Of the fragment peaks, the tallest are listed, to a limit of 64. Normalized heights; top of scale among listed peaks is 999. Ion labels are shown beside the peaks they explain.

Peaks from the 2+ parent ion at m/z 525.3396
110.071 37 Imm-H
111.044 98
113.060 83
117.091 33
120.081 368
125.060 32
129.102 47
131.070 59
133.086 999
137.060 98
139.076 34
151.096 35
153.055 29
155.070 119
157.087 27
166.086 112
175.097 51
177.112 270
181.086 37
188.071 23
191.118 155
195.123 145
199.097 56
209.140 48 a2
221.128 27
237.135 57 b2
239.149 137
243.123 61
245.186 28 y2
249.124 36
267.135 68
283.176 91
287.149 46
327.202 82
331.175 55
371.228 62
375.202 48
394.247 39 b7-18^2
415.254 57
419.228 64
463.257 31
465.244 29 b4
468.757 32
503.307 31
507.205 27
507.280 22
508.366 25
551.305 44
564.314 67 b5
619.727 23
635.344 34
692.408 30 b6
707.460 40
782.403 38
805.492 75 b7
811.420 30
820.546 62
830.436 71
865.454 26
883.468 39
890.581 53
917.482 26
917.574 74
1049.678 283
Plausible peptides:
1. HVDLVKLLL (likely)
2. HVDIVKLLL (long shot)
Precursor neutral mass: 1048.665 Da

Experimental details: Sample source (organism): Homo sapiens. Digestion protocol: none (no protease). Spectra from Orbitrap Ascend.